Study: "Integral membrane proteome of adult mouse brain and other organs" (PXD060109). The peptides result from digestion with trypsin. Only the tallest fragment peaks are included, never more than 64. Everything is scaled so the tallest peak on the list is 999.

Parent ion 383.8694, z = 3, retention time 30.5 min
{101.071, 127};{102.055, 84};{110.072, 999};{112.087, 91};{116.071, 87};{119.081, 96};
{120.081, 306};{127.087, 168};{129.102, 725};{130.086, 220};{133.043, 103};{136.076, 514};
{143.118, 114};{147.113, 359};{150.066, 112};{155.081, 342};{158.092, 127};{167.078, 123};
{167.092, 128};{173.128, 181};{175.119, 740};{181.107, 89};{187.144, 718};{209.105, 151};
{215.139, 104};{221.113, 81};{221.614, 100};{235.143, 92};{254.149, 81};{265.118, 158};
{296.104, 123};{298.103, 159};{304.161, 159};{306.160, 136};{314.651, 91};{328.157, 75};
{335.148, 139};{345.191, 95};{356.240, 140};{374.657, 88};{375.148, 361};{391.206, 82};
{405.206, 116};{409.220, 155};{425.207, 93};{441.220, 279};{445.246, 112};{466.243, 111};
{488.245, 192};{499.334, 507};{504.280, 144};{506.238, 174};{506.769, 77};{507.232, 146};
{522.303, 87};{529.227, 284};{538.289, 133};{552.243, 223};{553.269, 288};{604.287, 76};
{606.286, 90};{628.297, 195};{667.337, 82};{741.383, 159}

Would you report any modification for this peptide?
Yes. To be listed: carbamidomethylation on H7 and carbamidomethylation on C8.

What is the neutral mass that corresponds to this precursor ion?
A neutral mass of 1148.586 Da follows from (m/z − 1.00728) × 3.

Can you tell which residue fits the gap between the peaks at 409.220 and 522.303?
The gap comes to 113.083. The residue that fits is leucine or isoleucine (L/I), residue mass 113.084.

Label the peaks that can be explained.
175.119 → y1
335.148 → y2
529.227 → y3
265.118 → y3++
628.297 → y4
314.651 → y4++
741.383 → y5
506.769 → y8++
209.105 → b2
409.220 → b4
522.303 → b5
488.245 → b8++
158.092 → y1-NH3
391.206 → b4-H2O
181.107 → a2
110.072 → imm. H
112.087 → imm. R-NH3
133.043 → imm. C(cam)

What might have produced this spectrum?
HASILVH(cam)C(cam)R, probability 0.90